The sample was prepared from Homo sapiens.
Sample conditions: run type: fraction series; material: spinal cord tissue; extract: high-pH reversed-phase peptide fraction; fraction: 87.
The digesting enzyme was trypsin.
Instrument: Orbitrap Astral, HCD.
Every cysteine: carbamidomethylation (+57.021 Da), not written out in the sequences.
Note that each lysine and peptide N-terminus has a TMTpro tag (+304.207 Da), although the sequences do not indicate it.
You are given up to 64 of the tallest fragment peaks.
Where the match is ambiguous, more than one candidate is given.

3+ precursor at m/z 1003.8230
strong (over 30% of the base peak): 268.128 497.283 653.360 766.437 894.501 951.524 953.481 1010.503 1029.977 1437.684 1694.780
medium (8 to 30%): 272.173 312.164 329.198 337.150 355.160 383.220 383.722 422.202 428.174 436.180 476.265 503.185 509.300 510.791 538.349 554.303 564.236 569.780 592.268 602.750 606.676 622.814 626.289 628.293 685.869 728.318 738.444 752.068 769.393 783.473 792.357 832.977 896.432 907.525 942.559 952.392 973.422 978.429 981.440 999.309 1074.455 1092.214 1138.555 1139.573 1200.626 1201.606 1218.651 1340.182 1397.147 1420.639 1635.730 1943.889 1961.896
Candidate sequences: {"GFSGLQGPP(ox)GPP(ox)GSP(ox)GEQGPSGASGPAGPR": "70%", "other": "30%"}
Precursor neutral mass: 3008.447 Da
Fragment assignments: b7 951.52, b6 894.50, b4 653.36, y23^2 1029.98, y12 1010.50, b5 766.44, y5 497.28, y11 953.48, y16 1437.68, int(GPP(ox)) 268.13, y19 1694.78, y20^2 896.43, y9 769.39, y6 554.30, y2 272.17, b10 1218.65, int(PP(ox)GS) 355.16, y13 1138.56, y22-H2O 1943.89, y22^2 981.44, b10-H2O 1200.63, y3 329.20, a5 738.44, y16-NH3 1420.64, y13^2 569.78, b10-NH3 1201.61, y22 1961.90, y3-NH3 312.16, b2 509.30